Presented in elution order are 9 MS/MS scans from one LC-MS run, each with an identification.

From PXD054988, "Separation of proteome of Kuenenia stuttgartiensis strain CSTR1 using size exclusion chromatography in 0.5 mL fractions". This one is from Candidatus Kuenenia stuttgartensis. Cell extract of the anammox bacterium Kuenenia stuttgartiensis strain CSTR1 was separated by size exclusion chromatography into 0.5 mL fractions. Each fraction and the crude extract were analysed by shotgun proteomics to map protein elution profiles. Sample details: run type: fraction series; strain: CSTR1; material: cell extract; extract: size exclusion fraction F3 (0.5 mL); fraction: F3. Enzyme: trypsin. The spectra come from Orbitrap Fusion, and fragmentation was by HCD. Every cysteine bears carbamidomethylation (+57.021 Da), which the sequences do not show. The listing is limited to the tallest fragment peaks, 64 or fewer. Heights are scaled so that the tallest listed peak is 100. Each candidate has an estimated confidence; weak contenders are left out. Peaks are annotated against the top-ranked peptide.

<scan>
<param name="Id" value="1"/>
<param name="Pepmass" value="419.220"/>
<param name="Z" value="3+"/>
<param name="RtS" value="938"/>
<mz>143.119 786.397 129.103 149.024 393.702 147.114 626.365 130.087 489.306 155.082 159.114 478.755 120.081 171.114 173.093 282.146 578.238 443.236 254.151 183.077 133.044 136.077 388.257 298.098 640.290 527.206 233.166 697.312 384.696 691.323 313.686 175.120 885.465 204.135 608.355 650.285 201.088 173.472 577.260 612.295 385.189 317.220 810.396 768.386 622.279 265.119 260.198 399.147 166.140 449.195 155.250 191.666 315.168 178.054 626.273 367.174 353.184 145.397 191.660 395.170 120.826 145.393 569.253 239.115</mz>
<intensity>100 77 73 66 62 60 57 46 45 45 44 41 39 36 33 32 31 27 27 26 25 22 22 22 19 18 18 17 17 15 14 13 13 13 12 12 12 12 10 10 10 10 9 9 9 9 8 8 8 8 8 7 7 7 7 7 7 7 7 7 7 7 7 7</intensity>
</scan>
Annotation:
147.11 y1 +K
260.20 y2 +I
317.22 y3 +G
159.11 y3^2+
388.26 y4 +A
489.31 y5 +T
626.37 y6 +H
313.69 y6^2+
786.40 y7 +C
393.70 y7^2+
885.47 y8 +V
443.24 y8^2+
478.76 y9^2+ +A
201.09 b2 +EA
129.10 y1-H2O
130.09 y1-NH3
608.36 y6-H2O
768.39 y7-H2O
384.70 y7-H2O^2+
385.19 y7-NH3^2+
183.08 b2-H2O
282.15 b3-H2O
353.18 b4-H2O
173.09 a2
143.12 internal AV-CO
171.11 internal AV
239.12 internal HT
298.10 internal CH
367.17 internal HTAG
399.15 internal CHT
133.04 imm. C(cam)
Sequences that fit:
  EAVAVCHTAGIK, probability 99%
Stretches of unproven order: E1-A2

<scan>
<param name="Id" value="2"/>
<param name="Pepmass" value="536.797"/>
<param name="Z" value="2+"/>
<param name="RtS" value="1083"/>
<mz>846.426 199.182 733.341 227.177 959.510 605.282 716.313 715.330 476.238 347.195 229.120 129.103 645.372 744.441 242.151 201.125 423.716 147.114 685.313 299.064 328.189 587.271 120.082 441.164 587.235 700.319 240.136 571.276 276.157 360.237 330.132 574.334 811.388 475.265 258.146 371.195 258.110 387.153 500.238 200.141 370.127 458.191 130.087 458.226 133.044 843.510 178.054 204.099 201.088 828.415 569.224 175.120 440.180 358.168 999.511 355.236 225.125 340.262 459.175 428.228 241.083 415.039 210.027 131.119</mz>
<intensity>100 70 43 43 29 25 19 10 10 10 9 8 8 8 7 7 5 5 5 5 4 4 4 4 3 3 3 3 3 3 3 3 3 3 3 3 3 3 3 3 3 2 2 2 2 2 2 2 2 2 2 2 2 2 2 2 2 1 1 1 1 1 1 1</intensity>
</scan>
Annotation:
147.11 y1 +K
276.16 y2 +E
347.20 y3 +A
476.24 y4 +E
605.28 y5 +E
733.34 y6 +Q
846.43 y7 +I
423.72 y7^2+
959.51 y8 +L
227.18 b2 +IL
340.26 b3 +I
129.10 y1-H2O
130.09 y1-NH3
258.15 y2-H2O
458.23 y4-H2O
587.27 y5-H2O
715.33 y6-H2O
716.31 y6-NH3
358.17 y6-H2O^2+
828.42 y7-H2O
199.18 a2
201.09 internal EA
242.15 internal IQ
258.11 internal QE
330.13 internal EEA
355.24 internal LIQ
371.20 internal IQE
387.15 internal QEE
458.19 internal QEEA
459.18 internal EEAE
500.24 internal IQEE
Sequences that fit:
  ILIQEEAEK, probability 99%
Stretches of unproven order: none

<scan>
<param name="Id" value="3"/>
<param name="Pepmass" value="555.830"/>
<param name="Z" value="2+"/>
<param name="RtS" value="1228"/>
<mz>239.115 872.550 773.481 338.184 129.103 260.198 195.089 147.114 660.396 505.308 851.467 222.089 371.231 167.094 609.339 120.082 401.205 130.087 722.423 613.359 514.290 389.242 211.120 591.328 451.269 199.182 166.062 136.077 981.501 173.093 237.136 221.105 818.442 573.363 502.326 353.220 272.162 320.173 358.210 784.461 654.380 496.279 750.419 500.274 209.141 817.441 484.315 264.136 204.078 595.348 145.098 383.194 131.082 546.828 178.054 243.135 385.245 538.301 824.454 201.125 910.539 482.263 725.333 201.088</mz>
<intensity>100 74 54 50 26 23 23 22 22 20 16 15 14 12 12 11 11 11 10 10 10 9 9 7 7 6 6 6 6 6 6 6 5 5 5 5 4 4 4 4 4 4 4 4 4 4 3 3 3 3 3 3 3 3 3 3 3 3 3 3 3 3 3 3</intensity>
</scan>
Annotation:
147.11 y1 +K
260.20 y2 +I
389.24 y3 +E
502.33 y4 +I
573.36 y5 +A
660.40 y6 +S
773.48 y7 +I
872.55 y8 +V
505.31 y9^2+ +H
239.12 b2 +TH
338.18 b3 +V
451.27 b4 +I
538.30 b5 +S
609.34 b6 +A
722.42 b7 +I
851.47 b8 +E
129.10 y1-H2O
130.09 y1-NH3
371.23 y3-H2O
484.32 y4-H2O
221.11 b2-H2O
320.17 b3-H2O
591.33 b6-H2O
211.12 a2
546.83 p-H2O^2+
201.13 internal IS
209.14 internal HV-CO
237.14 internal HV
243.14 internal IE
272.16 internal ISA
385.25 internal ISAI
401.21 internal SAIE
Sequences that fit:
  THVISAIEIK, probability 99%
Stretches of unproven order: none

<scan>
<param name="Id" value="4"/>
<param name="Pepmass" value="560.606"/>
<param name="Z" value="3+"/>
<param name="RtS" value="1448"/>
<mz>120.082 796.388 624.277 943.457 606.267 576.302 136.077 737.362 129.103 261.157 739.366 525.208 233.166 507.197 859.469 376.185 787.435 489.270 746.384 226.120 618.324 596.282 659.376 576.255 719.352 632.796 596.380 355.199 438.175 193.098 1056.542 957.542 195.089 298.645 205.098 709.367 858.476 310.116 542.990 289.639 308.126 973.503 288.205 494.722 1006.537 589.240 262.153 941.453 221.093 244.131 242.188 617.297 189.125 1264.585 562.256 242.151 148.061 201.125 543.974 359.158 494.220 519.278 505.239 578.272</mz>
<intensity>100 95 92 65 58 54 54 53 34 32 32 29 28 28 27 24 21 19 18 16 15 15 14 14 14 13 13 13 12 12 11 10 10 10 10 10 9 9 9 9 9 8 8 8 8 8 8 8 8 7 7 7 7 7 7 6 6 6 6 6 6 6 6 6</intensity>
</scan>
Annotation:
261.16 y2 +NK
376.19 y3 +D
489.27 y4 +L
576.30 y5 +S
739.37 y6 +Y
796.39 y7 +G
943.46 y8 +F
1056.54 y9 +I
195.09 b2 +GH
310.12 b3 +D
438.18 b4 +Q
525.21 b5 +S
624.28 b6 +V
737.36 b7 +I
941.45 b9 +FG
596.28 b11^2+ +YS
129.10 y1-H2O
244.13 y2-NH3
359.16 y3-NH3
507.20 b5-H2O
606.27 b6-H2O
719.35 b7-H2O
709.37 a7
193.10 internal GY-CO
201.13 internal SL
205.10 internal FG
221.09 internal GY
308.13 internal GYS
120.08 imm. F
136.08 imm. Y
Sequences that fit:
  GHDQSVIFGYSLDNK, probability 99%
Stretches of unproven order: G1-H2, N14-K15

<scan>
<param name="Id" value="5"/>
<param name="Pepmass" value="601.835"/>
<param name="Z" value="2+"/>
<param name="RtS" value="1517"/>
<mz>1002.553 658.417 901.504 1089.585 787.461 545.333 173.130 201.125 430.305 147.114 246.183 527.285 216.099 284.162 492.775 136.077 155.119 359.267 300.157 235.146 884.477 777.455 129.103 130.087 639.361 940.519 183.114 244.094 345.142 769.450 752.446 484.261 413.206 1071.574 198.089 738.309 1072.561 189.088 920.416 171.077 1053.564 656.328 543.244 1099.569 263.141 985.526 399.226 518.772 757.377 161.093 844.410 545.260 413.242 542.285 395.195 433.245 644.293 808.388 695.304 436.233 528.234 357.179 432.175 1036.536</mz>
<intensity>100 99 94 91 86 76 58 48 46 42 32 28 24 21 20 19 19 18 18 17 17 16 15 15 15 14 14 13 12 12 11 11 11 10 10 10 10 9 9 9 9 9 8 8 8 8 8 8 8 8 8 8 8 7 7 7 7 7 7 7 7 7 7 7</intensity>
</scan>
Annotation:
147.11 y1 +K
246.18 y2 +V
359.27 y3 +L
430.31 y4 +A
545.33 y5 +D
658.42 y6 +L
787.46 y7 +E
901.50 y8 +N
1002.55 y9 +T
1089.59 y10 +S
201.13 b2 +LS
545.26 b5 +TNE
844.41 b8 +LDA
129.10 y1-H2O
130.09 y1-NH3
769.45 y7-H2O
884.48 y8-NH3
985.53 y9-NH3
492.78 y9-H2O^2+
1071.57 y10-H2O
1072.56 y10-NH3
183.11 b2-H2O
284.16 b3-H2O
528.23 b5-NH3
173.13 a2
161.09 internal ST-CO
171.08 internal ST-H2O
189.09 internal ST
198.09 internal TN-H2O
216.10 internal TN
244.09 internal NE
300.16 internal LDA
345.14 internal TNE
357.18 internal NEL
399.23 internal DALV
413.24 internal LDAL
432.18 internal STNE
Sequences that fit:
  LSTNELDALVK, probability 99%
Stretches of unproven order: none

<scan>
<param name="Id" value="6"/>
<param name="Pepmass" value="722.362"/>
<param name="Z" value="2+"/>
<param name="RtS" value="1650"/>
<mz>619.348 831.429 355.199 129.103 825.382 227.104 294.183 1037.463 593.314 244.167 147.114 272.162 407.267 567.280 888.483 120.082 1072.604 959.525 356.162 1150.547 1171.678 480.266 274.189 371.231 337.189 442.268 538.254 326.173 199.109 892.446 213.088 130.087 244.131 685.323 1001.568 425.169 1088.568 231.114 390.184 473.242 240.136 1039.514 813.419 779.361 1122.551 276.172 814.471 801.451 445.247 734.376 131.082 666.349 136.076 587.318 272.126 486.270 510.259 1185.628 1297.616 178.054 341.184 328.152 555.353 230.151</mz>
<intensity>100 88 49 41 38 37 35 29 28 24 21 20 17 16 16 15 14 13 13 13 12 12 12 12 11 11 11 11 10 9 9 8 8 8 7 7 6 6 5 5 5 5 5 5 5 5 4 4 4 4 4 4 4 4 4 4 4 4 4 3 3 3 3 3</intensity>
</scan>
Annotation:
147.11 y1 +K
294.18 y2 +F
407.27 y3 +I
619.35 y5 +PD
734.38 y6 +D
831.43 y7 +P
959.53 y8 +K
480.27 y8^2+
1088.57 y9 +E
1185.63 y10 +P
593.31 y10^2+
356.16 b3 +(-17.03)-QFP
825.38 b7
1037.46 b9 +PD
1150.55 b10 +I
1297.62 b11 +F
129.10 y1-H2O
130.09 y1-NH3
276.17 y2-H2O
813.42 y7-H2O
231.11 a2
1122.55 a10
199.11 internal PE-CO
213.09 internal PD
227.10 internal PE
326.17 internal PDI
337.19 internal PEK-H2O
341.18 internal KPD
355.20 internal PEK
425.17 internal PDPD
473.24 internal PDIF
538.25 internal PDPDI
567.28 internal PEKPD
685.32 internal PDPDIF
120.08 imm. F
Sequences that fit:
  (-17.03)-QFPEKPDPDIFK, probability 99%
Stretches of unproven order: Q1-F2, P8-D9

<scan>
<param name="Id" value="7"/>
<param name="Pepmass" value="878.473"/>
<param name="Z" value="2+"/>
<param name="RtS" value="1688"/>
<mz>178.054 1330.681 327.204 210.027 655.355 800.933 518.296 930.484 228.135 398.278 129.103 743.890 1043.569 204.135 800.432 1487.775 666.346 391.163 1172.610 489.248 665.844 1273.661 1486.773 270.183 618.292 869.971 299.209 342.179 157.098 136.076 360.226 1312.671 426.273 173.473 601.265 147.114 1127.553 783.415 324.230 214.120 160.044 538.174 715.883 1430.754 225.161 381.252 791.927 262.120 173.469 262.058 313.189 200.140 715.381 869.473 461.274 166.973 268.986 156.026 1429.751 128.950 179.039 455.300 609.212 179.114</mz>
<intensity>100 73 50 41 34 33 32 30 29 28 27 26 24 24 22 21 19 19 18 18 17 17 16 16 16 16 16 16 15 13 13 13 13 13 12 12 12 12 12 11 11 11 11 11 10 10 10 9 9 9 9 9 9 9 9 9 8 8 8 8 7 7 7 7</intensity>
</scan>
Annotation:
147.11 y1 +K
204.14 y2 +G
360.23 y4 +GV
461.27 y5 +T
518.30 y6 +G
655.36 y7 +H
783.42 y8 +Q
930.48 y9 +F
1043.57 y10 +L
1172.61 y11 +E
1273.66 y12 +T
1330.68 y13 +G
665.84 y13^2+
1429.75 y14 +V
715.38 y14^2+
1486.77 y15 +G
743.89 y15^2+
800.43 y16^2+ +L
157.10 b2 +GV
270.18 b3 +L
327.20 b4 +G
426.27 b5 +V
1312.67 y13-H2O
129.10 a2
299.21 a4
398.28 a5
869.47 p-H2O^2+
869.97 p-NH3^2+
214.12 internal GVG
666.35 y13^2+ isotope
715.88 y14^2+ isotope
800.93 y16^2+ isotope
1430.75 y14 isotope
1487.78 y15 isotope
Sequences that fit:
  GVLGVGTELFQHGTGVGK, probability 99%
Stretches of unproven order: G1-V2, G15-V16

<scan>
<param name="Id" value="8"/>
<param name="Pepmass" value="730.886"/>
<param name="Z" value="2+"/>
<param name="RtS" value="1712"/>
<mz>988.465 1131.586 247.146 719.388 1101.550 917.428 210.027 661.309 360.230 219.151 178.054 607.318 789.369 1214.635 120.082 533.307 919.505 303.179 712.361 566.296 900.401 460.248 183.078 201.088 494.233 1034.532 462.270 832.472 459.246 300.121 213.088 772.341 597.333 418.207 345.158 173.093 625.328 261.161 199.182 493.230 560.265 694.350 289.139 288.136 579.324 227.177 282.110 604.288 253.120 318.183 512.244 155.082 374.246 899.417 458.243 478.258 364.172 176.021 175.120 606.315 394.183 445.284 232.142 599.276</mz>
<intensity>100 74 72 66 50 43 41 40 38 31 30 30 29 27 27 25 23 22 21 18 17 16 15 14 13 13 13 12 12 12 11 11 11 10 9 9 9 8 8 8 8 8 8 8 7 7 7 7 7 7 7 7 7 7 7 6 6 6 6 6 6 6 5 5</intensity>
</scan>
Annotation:
175.12 y1 +R
232.14 y2 +G
303.18 y3 +A
418.21 y4 +D
604.29 y5 +W
661.31 y6 +G
789.37 y7 +Q
917.43 y8 +Q
988.47 y9 +A
1101.55 y10 +L
1214.64 y11 +L
247.15 b2 +VF
360.23 b3 +L
772.34 y7-NH3
899.42 y8-H2O
900.40 y8-NH3
219.15 a2
199.18 internal LL-CO
227.18 internal LL
261.16 internal FL
374.25 internal FLL
445.28 internal FLLA
120.08 imm. F
Sequences that fit:
  VFLLAQQGWDAGR, probability 99%
Stretches of unproven order: V1-F2

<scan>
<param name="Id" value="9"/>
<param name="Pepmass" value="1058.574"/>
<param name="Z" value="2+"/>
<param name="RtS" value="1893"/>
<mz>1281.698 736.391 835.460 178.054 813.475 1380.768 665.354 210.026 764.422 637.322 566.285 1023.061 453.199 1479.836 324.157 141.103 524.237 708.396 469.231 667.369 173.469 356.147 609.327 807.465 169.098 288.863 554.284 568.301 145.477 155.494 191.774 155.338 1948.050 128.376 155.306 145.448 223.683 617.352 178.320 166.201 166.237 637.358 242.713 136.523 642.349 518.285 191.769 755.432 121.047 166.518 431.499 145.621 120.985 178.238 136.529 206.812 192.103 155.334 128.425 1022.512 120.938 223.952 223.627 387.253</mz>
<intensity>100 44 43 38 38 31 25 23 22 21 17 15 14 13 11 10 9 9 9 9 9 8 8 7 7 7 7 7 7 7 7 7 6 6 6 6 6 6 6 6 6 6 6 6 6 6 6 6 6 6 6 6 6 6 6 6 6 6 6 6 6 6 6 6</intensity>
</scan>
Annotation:
518.29 y4
617.35 y5 +V
813.48 y7 +PV
1281.70 y11
1380.77 y12 +V
1479.84 y13 +V
1948.05 y17
1023.06 y18^2+ +P
169.10 b2 +AP
524.24 b5 +PEE
637.32 b6 +L
736.39 b7 +V
835.46 b8 +V
141.10 a2
609.33 a6
708.40 a7
807.47 a8
324.16 internal PPE
356.15 internal PEE
453.20 internal PPEE
469.23 internal PEEL
554.28 internal PVVEE
566.29 internal PPEEL
568.30 internal PEELV
665.35 internal PPEELV
667.37 internal PEELVV
Sequences that fit:
  APPEELVVPEEIPVVEEIK, probability 99%
Stretches of unproven order: P3-E5, P9-I12, P13-V14, E16-K19